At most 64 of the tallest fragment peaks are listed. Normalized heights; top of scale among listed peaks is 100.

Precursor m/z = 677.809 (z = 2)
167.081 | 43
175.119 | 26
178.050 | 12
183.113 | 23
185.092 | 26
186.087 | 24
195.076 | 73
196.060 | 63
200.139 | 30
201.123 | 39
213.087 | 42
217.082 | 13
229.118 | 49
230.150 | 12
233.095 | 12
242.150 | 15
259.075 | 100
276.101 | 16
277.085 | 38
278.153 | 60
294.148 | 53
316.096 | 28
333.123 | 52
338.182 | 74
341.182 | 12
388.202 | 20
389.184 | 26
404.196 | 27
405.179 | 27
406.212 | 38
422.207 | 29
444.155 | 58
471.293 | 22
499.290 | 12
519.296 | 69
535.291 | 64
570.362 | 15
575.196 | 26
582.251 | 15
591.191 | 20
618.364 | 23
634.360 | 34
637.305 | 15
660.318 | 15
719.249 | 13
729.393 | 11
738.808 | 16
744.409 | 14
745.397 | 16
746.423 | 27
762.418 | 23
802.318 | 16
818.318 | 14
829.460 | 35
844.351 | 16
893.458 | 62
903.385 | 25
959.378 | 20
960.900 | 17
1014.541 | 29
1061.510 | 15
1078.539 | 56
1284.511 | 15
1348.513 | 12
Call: EM(+15.99)GQM(+15.99)QVLQMK
Estimated probability: 60%
Lower-ranked matches: EM(+15.99)GQMQVLQM(+15.99)K - 40%
These differ only in where the modification sits.
Protein match: DNA repair protein RAD50 (RAD50, Q92878); Precursor neutral mass: 1353.603 Da
Matched peaks (first sequence):
278.153,y2
406.212,y3
519.296,y4
618.364,y5
746.423,y6
893.458,y7
1078.539,y9
277.085,b2
388.202,y3-H2O
389.184,y3-NH3
729.393,y6-NH3
829.460,y7-CH4SO
1014.541,y9-CH4SO
1061.510,y9-NH3
213.087,b2-CH4SO
259.075,b2-H2O
316.096,b3-H2O
444.155,b4-H2O
591.191,b5-H2O
719.249,b6-H2O
818.318,b7-H2O
333.123,internal-M(+15.99)GQ

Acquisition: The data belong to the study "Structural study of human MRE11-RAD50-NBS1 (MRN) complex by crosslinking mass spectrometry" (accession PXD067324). The sample originates from Homo sapiens. The sample: material: purified recombinant MRN complex with ATM and DNA; strain: Expi293F (expression host); treatment: BS3 crosslinking with 80 bp dsDNA, ATP and ATM; extract: in-gel trypsin digest. Cleaved with trypsin. Spectrometer: Orbitrap Exploris 480. The software merged each recognised isotope cluster into one peak at charge 1.